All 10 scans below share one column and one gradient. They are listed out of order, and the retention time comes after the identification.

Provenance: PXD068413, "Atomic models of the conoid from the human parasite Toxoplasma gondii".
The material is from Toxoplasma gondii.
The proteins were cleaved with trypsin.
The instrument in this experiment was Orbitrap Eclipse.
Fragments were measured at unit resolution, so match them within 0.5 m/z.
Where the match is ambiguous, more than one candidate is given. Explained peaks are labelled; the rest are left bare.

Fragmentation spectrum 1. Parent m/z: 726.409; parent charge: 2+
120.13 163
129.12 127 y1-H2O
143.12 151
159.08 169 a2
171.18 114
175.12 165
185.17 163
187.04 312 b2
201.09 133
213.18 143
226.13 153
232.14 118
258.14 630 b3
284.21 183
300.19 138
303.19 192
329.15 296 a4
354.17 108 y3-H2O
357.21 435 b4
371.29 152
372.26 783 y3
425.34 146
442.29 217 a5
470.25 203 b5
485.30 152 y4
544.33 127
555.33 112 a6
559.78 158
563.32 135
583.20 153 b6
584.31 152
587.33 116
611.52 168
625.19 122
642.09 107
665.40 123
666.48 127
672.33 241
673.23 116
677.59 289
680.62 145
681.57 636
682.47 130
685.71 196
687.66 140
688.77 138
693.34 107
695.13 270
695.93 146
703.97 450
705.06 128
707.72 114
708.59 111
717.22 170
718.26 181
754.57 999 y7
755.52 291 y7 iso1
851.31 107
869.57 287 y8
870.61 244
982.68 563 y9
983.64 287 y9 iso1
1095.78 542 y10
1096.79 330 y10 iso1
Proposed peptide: GEAVILDPATLPQK
Estimated confidence: near certain, 99%
Other candidates: none
RT (min): 63.5

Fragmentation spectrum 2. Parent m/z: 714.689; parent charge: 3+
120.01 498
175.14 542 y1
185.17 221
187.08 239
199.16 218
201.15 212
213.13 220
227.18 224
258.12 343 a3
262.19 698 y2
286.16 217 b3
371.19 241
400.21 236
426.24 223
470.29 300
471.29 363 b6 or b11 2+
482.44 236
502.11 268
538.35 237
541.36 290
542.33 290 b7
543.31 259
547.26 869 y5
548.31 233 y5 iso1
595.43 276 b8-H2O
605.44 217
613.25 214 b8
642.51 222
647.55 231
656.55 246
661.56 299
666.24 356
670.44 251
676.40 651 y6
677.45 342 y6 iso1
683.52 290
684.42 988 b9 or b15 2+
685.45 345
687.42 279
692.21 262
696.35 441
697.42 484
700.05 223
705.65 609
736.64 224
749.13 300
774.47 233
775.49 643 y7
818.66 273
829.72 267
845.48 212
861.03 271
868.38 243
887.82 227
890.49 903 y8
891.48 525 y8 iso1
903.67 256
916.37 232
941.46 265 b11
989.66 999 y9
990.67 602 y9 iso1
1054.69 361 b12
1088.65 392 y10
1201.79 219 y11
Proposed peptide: DGLGAGAAAPC(cam)LVVDVEGIDSR
Estimated confidence: near certain, 99%
Other candidates: none
RT (min): 88.2

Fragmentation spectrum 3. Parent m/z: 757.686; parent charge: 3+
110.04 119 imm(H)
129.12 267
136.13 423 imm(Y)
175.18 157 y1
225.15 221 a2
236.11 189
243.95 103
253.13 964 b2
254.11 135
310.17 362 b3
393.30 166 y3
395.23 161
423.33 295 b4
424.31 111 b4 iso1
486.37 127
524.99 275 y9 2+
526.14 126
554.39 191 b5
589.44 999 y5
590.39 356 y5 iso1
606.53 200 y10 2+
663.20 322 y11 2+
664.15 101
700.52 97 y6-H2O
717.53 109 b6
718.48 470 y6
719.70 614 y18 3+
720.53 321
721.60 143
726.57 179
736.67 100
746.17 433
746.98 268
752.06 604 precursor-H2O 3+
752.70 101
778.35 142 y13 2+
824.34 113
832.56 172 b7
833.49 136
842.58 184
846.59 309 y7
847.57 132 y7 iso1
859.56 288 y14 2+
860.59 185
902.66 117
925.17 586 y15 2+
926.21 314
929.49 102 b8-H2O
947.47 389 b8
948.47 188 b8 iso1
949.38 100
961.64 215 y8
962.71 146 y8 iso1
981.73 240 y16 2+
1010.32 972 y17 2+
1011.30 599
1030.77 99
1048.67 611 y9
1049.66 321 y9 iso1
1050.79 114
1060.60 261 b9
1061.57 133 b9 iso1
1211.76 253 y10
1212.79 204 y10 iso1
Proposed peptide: DHGLMYDDLYSDKEPVFAR
Estimated confidence: near certain, 99%
Other candidates: none
RT (min): 70.6

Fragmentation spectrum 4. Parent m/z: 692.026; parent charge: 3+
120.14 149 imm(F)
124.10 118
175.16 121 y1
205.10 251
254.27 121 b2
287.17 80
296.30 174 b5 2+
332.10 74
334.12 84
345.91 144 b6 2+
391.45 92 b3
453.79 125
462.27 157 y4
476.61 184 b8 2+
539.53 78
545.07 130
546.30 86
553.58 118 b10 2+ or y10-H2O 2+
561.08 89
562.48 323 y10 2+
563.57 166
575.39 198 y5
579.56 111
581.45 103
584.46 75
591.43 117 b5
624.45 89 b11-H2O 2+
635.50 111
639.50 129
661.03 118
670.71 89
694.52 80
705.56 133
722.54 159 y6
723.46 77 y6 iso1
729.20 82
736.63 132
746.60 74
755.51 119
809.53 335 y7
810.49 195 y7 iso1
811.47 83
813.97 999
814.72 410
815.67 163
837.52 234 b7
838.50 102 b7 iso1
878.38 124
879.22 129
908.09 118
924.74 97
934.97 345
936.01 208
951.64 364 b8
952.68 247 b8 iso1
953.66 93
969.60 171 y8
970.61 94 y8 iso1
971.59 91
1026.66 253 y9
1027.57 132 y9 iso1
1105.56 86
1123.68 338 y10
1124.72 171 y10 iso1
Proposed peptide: RPHSIVFNPGC(cam)SFLSVTR
Estimated confidence: near certain, 99%
Other candidates: none
RT (min): 64.5

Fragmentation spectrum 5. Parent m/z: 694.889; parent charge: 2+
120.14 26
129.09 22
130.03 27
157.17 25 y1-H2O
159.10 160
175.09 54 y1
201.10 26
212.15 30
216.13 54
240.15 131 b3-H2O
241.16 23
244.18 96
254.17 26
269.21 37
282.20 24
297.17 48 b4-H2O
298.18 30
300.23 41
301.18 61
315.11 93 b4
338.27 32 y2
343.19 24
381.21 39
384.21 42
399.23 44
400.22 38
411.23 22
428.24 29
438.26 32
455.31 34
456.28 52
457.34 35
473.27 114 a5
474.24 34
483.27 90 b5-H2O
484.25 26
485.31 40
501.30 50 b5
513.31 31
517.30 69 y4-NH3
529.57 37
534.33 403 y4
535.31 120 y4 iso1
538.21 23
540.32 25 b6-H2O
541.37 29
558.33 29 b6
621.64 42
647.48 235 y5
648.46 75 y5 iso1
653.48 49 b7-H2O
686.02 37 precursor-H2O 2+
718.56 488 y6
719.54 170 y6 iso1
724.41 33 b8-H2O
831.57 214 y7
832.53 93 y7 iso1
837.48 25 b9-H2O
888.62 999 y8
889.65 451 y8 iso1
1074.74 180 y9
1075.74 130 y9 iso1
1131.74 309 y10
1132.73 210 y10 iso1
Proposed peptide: GTVGWGLALPVYR
Estimated confidence: near certain, 99%
Other candidates: none
RT (min): 84.7

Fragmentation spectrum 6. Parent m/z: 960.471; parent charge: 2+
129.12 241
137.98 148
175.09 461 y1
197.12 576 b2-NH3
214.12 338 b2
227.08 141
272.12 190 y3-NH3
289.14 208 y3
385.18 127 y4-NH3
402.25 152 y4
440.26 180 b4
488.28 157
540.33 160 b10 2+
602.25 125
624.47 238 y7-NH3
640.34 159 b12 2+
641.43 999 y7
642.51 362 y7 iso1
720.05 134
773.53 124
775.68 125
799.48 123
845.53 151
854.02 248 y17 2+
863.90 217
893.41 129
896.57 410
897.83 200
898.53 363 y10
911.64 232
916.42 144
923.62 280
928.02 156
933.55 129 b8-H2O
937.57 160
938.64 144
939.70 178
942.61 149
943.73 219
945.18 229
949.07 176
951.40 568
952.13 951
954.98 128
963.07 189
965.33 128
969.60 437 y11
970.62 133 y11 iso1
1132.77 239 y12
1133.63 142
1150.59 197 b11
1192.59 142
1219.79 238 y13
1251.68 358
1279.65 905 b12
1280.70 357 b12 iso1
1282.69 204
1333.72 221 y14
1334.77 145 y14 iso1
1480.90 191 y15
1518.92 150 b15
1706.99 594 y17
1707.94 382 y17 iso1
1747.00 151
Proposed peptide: GRPEFNSYAGAEPAAIGGR
Estimated confidence: near certain, 99%
Other candidates: none
RT (min): 44.4

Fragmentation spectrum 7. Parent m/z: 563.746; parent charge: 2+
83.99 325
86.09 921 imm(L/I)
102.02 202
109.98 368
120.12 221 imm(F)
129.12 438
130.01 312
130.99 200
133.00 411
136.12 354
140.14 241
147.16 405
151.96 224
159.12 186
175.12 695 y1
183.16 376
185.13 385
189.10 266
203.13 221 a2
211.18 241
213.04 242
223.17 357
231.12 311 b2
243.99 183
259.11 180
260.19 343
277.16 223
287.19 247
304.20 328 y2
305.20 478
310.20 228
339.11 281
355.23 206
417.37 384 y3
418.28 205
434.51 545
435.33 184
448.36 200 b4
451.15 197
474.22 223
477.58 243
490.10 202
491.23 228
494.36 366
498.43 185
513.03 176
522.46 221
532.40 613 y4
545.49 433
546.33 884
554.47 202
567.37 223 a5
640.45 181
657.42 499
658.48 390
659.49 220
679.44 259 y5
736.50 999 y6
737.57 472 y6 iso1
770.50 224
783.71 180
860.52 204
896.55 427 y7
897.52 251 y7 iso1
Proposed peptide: ETC(cam)GFDLER
Estimated confidence: near certain, 99%
Other candidates: none
RT (min): 36.9

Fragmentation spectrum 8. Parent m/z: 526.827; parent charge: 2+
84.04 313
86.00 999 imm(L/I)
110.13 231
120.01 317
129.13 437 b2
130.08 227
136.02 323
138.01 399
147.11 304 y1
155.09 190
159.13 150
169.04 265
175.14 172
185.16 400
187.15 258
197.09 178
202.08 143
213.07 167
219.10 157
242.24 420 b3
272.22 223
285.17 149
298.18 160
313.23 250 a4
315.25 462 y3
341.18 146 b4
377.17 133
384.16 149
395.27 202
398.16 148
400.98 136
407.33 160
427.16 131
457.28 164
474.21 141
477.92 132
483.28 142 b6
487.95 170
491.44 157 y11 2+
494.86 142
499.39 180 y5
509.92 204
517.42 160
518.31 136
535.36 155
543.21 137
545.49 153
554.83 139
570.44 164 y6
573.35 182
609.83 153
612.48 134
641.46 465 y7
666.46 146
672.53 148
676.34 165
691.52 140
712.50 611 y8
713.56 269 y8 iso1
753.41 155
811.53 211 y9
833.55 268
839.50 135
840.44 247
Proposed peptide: AGLVAAAALPAK
Estimated confidence: near certain, 99%
Other candidates: none
RT (min): 44.8

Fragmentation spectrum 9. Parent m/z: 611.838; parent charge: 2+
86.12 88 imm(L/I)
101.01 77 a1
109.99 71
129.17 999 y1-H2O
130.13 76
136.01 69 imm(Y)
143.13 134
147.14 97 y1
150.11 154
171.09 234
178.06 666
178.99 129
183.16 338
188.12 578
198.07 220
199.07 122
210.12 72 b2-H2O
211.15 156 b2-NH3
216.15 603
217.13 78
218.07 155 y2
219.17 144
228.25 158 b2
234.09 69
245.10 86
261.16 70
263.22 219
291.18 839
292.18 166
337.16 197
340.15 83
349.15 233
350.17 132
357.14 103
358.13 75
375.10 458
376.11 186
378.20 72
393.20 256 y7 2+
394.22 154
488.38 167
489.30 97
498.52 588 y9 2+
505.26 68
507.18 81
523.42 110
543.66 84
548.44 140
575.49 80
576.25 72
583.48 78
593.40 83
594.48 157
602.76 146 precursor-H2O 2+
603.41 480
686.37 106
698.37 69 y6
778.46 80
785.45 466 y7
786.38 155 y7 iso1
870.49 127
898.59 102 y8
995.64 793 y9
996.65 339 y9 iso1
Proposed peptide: KVPISTTYDAK
Estimated confidence: near certain, 99%
Other candidates: none
RT (min): 19.1

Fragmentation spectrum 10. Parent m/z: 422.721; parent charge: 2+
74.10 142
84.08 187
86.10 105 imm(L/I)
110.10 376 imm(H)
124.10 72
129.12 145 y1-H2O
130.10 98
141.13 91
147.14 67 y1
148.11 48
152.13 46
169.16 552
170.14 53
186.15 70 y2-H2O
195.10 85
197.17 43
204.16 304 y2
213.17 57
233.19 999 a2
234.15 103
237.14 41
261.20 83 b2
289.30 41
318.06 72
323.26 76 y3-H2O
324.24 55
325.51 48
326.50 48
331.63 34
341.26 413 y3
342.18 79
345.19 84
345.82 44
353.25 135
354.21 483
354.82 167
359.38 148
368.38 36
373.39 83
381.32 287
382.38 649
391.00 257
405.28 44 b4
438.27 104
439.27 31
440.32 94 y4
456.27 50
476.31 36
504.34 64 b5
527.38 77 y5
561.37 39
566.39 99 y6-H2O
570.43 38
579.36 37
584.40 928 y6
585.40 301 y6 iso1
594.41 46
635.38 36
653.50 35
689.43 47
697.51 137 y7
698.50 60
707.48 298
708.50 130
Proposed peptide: M(ox)IGSVHGK
Estimated confidence: near certain, 99%
Other candidates: none
RT (min): 11.5